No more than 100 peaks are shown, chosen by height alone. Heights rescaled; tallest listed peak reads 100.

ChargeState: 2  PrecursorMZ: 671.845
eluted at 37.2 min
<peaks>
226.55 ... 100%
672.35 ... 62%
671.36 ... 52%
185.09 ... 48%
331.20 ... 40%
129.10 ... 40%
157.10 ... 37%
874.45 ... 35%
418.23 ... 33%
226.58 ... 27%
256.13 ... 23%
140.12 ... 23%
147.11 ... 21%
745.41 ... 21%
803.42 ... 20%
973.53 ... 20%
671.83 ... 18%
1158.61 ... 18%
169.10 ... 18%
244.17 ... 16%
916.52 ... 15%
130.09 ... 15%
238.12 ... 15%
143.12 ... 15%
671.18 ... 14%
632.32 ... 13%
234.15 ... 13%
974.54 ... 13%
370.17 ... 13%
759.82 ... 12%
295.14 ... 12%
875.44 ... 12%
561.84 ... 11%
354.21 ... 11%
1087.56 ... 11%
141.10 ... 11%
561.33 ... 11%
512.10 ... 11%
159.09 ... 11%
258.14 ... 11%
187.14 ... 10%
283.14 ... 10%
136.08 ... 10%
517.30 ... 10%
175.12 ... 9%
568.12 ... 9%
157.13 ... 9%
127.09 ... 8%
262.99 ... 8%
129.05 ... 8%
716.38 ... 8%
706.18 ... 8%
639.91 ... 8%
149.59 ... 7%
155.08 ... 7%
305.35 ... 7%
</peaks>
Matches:
#1 SPANVEIDVSPSK (0.99)
Molecular formula: C57H95N15O22
Backbone bonds with an ion: 11 of 12
Labelled peaks:
ion	m/z
y1-H2O	129.10
y1-NH3	130.09
internal-PA-CO	141.10
y1	147.11
a2	157.10
internal-PA	169.10
b2	185.09
y2	234.15
b3-H2O	238.12
b3	256.13
internal-PAN	283.14
y3	331.20
b4	370.17
y4	418.23
y5	517.30
y6	632.32
y7	745.41
y8	874.45
y9	973.53
y9 M+1	974.54
y10	1087.56
y11	1158.61

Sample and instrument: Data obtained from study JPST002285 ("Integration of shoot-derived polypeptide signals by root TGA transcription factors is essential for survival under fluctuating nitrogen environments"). Origin (species): Arabidopsis thaliana. The enzyme used for digestion was trypsin. MS2 spectra: HCD, acquired on Orbitrap Exploris 480.